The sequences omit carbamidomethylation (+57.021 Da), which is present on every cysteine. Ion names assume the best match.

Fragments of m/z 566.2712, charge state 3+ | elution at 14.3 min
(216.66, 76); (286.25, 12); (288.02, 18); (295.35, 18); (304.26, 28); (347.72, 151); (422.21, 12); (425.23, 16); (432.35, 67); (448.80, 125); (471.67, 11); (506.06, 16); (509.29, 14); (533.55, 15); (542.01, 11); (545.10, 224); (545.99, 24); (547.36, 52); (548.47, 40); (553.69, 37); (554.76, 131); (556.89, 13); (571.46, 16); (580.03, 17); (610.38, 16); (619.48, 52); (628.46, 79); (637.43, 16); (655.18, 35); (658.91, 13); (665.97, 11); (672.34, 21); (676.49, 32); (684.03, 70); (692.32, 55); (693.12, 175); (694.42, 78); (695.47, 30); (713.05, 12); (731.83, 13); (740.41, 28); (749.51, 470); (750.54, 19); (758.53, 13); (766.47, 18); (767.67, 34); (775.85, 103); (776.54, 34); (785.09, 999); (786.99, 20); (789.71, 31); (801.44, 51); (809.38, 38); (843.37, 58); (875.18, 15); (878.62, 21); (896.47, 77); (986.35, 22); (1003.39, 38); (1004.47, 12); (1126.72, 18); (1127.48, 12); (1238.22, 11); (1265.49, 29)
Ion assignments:
432.35,y_3
216.66,y_3^2
547.36,y_4
694.42,y_5
347.72,y_5^2
809.38,y_6
896.47,y_7
448.80,y_7^2
628.46,y_10^2
693.12,y_11^2
749.51,y_12^2
785.09,y_13^2
672.34,b_6
801.44,b_7
1003.39,b_9
1265.49,b_11
554.76,y_9-H2O^2
619.48,y_10-H2O^2
684.03,y_11-H2O^2
740.41,y_12-H2O^2
775.85,b_13^2 or y_13-H2O^2
695.47,y_5 13C
1004.47,b_9 13C
Candidate peptides: {"KAIEETESDFDREK": "very strong"}
PTMs: none | Precursor error: -2.0 ppm | Matched intensity: 73% | Backbone bonds with an ion: 10 of 13 | Source protein: Chaperonin GroEL (groL, A0A136WF42) | Residues: 349-362 | Protein's organism: Anaerotignum neopropionicum

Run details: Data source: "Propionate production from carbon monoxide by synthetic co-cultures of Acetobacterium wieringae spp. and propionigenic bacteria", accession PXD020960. Species listed for the study: Acetobacterium wieringae and Anaerotignum neopropionicum DSM 3847. Sample details: strain: Acetobacterium wieringae strain JM + Anaerotignum neopropionicum DSM 3847; material: cell pellet; treatment: carbon monoxide with 20 mM acetate; medium: basal medium with 1 mM formate, 0.1 g/L yeast extract, 20 mM acetate, CO/N2/CO2 (50:30:20) headspace; time: day 4; extract: SDS lysate, in-gel trypsin digest; fraction: gel slice 2. Digestion was done with trypsin. Fragmentation: CID; instrument: LTQ Orbitrap. Fragments were measured at unit resolution, so match them within 0.5 m/z.